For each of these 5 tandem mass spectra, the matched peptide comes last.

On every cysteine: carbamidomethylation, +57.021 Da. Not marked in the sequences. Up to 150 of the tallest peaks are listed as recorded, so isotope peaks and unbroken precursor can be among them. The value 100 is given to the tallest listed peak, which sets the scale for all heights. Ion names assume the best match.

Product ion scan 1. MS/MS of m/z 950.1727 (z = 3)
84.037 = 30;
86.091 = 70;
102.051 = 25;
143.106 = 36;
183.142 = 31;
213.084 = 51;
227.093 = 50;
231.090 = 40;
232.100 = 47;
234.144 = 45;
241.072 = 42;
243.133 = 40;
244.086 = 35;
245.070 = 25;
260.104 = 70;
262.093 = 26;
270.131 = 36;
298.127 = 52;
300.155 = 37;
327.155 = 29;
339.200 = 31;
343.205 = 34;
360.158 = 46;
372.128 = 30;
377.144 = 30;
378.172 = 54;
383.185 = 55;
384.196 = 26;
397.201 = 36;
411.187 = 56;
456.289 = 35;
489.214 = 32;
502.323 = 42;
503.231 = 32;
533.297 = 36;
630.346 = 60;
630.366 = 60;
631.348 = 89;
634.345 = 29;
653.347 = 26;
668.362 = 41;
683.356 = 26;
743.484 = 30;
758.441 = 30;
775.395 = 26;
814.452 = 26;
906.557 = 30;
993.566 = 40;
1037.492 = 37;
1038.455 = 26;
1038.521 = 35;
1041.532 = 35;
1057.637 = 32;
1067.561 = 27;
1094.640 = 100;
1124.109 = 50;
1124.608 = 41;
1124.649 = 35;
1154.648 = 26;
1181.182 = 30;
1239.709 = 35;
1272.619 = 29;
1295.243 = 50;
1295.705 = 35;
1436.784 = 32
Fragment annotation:
- y4, 502.32
- y6 +LQ, 743.48
- y8 +SY, 993.57
- y18(2+), 1067.56
- y19(2+) +L, 1124.11
- b2 +VC, 260.10
- b4 +TQ, 489.21
- b7 +LLV, 814.45
- b10 +SRP, 1154.65
- y19(2+)+i, 1124.61
First choice: VCTQLLVSRPDEENITSYLQLIEK [fairly confident]

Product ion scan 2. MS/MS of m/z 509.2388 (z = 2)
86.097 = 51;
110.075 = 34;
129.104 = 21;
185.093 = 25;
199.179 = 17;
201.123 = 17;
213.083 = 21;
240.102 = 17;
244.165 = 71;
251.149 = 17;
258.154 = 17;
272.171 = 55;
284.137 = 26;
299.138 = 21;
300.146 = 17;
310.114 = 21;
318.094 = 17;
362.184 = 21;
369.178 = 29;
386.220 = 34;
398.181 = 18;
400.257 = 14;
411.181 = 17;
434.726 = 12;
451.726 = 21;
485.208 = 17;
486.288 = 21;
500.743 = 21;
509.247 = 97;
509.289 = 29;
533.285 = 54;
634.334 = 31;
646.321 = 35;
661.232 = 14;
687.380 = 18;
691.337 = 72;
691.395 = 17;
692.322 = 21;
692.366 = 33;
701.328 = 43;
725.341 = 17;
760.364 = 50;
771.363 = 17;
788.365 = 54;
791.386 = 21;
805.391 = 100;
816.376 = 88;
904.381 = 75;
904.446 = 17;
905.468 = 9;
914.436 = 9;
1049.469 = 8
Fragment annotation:
- y2 +PR, 272.17
- y3 +N, 386.22
- y4 +F, 533.29
- y5 +T, 634.33
- y7 +NG, 805.39
- y8(2+) +P, 451.73
- b2 +DP, 213.08
- b5 +NGT, 485.21
- y7-NH3, 788.37
- a2, 185.09
- a3, 299.14
First choice: DPNGTFNPR [confident]

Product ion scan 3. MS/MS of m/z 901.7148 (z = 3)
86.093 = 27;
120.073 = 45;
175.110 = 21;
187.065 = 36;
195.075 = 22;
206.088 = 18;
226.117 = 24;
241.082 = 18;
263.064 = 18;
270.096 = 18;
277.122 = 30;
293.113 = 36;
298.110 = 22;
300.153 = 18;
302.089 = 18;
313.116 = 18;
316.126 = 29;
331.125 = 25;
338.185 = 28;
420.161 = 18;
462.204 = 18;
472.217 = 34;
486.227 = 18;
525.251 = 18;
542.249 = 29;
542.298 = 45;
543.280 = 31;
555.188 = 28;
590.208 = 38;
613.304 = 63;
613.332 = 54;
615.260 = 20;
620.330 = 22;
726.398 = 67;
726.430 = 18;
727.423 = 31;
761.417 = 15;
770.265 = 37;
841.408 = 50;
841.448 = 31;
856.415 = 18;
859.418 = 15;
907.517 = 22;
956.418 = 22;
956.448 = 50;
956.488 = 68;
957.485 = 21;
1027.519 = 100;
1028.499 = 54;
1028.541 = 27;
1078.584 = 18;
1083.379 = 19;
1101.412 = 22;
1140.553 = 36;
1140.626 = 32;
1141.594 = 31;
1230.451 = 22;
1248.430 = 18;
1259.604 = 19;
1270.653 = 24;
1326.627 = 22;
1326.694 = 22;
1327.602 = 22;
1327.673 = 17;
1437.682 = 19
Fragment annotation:
- y2 +YR, 338.19
- y5 +AGF, 613.30
- y6 +L, 726.40
- y7 +D, 841.41
- y8 +D, 956.45
- y10 +LA, 1140.55
- y12 +GE, 1326.63
- b3 +DSQ, 331.13
- b6 +YEM(ox), 770.27
- b10, 1248.43
- y4-NH3, 525.25
- y13-H2O, 1437.68
- b3-H2O, 313.12
- int(GEL), 300.15
- imm. L/I, 86.09
First choice: DSQYEM(ox)DSEFEGELADDLAGFYR [fairly confident]

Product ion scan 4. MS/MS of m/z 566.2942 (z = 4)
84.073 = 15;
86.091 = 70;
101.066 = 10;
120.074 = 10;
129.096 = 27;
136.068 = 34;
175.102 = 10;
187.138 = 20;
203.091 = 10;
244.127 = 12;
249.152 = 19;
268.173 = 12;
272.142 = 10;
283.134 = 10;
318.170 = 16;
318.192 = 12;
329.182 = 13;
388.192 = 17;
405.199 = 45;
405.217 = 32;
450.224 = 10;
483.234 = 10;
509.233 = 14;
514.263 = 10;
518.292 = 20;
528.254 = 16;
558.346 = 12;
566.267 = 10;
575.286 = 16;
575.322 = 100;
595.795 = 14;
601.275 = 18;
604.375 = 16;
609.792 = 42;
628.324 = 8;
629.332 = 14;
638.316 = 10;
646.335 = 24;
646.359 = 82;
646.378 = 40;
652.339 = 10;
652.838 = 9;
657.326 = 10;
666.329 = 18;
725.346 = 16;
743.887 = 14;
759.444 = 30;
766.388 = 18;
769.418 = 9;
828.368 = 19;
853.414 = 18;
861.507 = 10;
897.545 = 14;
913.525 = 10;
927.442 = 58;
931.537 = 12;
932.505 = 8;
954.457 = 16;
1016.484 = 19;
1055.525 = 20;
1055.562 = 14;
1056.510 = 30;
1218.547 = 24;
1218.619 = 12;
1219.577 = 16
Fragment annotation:
- y4, 405.22
- y5 +I, 518.29
- y6 +G, 575.32
- y7 +A, 646.36
- y8 +I, 759.44
- y10 +AT, 931.54
- b7, 828.37
- b8 +V, 927.44
- b9(2+) +Q, 528.25
- b10 +Y, 1218.55
- b10(2+), 609.79
- b11(2+) +L, 666.33
- y2-NH3, 244.13
- y4-NH3, 388.19
- y7-NH3, 629.33
- y10-H2O, 913.53
- b10-NH3(2+), 601.28
- b11-H2O(2+), 657.33
- int(AGIS), 329.18
First choice: TTSCQHLVQYLATIAGISGNK [confident]

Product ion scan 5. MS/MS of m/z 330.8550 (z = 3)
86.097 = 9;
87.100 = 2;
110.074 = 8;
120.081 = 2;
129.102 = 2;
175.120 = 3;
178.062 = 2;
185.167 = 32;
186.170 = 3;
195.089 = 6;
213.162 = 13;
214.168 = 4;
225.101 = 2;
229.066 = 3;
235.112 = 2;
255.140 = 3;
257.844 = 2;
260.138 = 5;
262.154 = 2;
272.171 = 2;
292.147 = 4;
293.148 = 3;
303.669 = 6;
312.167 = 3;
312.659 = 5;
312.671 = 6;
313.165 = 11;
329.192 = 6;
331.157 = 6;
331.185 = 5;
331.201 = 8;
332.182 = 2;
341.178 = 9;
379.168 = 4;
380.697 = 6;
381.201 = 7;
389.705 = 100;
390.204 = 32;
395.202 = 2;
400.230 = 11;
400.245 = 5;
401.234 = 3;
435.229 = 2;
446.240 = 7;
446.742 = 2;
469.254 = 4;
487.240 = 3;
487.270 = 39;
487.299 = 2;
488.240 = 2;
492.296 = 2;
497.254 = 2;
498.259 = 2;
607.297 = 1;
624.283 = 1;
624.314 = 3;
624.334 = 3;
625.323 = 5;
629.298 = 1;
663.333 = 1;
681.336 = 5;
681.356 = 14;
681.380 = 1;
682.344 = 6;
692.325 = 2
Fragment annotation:
- y1 +R, 175.12
- y2 +P, 272.17
- y3 +G, 329.19
- y4 +A, 400.23
- y5 +S, 487.27
- y6 +H, 624.31
- y6(2+), 312.66
- y7 +G, 681.34
- y7(2+), 341.18
- y8(2+) +P, 389.71
- y8(3+), 260.14
- y9(2+) +L, 446.24
- b2 +VL, 213.16
- y2-NH3, 255.14
- y3-NH3, 312.17
- y5-H2O, 469.25
- y6-NH3, 607.30
- y7-H2O, 663.33
- y8-H2O(2+), 380.70
- a2, 185.17
- int(GH), 195.09
- imm. L/I, 86.10
- imm. H, 110.07
- imm. L/I+i, 87.10
- a2+i, 186.17
- b2+i, 214.17
- y8(2+)+i, 390.20
- y4+i, 401.23
- y9(2+)+i, 446.74
First choice: VLPGHSAGPR [confident]

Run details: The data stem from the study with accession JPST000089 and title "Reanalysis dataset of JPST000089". The origin of the sample is Homo sapiens. Proteins were cut into peptides with trypsin. MS instrument: TripleTOF 5600.